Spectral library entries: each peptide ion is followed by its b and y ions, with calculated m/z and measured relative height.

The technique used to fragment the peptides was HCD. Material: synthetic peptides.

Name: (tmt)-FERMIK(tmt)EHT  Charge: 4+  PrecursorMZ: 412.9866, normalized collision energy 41
- 120.066 55 <y1>
- 257.124 9 <y2>
- 331.695 100 <b3++>
- 377.239 69 <b1>
- 397.215 13 <b4++>
- 421.926 8 <b6+++>
- 424.903 7 <y8+++>
- 453.757 16 <b5++>
- 464.941 15 <b7+++>
- 506.281 79 <b2>
- 636.850 7 <y8++>
- 662.382 11 <b3>
- 906.507 33 <b5>

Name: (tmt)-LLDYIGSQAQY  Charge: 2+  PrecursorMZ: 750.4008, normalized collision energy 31
- 182.081 4 <y1>
- 310.140 10 <y2>
- 343.254 14 <b1>
- 381.177 3 <y3>
- 456.338 5 <b2>
- 571.365 40 <b3>
- 734.429 100 <b4>
- 847.513 76 <b5>
- 904.534 44 <b6>
- 991.566 28 <b7>
- 1119.625 31 <b8>
- 1190.662 26 <b9>

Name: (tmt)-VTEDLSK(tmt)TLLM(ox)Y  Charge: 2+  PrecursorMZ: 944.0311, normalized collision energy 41
- 182.081 1 <y1>
- 329.117 3 <y2>
- 329.239 40 <b1>
- 430.286 15 <b2>
- 559.329 18 <b3>
- 607.357 3 <y8++>
- 616.369 30 <b7++>
- 666.892 49 <b8++>
- 674.356 100 <b4>
- 723.434 38 <b9++>
- 779.976 18 <b10++>
- 787.440 26 <b5>
- 874.472 22 <b6>
- 1231.730 2 <b7>
- 1332.777 2 <b8>

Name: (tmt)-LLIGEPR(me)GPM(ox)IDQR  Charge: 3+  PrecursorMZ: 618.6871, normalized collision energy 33
- 175.119 6 <y1>
- 303.178 100 <y2>
- 343.254 9 <b1>
- 456.338 7 <b2>
- 511.832 2 <b7++>
- 540.342 1 <b8++>
- 550.287 24 <y9++>
- 569.422 6 <b3>
- 626.444 5 <b4>
- 718.928 1 <b11++>
- 755.486 29 <b5>
- 776.442 16 <b12++>
- 832.398 1 <y7>

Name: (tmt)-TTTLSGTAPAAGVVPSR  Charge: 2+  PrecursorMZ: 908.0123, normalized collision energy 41
- 175.119 75 <y1>
- 262.151 7 <y2>
- 331.218 90 <b1>
- 359.204 99 <y3>
- 427.248 1 <y9++>
- 432.266 66 <b2>
- 458.272 26 <y4>
- 533.313 100 <b3>
- 557.341 8 <y5>
- 614.362 23 <y6>
- 646.397 58 <b4>
- 685.399 18 <y7>
- 733.429 37 <b5>
- 756.436 6 <y8>
- 790.451 36 <b6>
- 853.489 64 <y9>
- 891.498 66 <b7>
- 924.526 30 <y10>
- 962.536 70 <b8>
- 1025.574 14 <y11>
- 1059.588 2 <b9>
- 1082.595 36 <y12>
- 1130.625 9 <b10>
- 1169.627 53 <y13>
- 1201.663 7 <b11>
- 1258.684 12 <b12>
- 1282.711 24 <y14>
- 1357.752 4 <b13>
- 1383.759 17 <y15>
- 1456.821 2 <b14>
- 1484.807 17 <y16>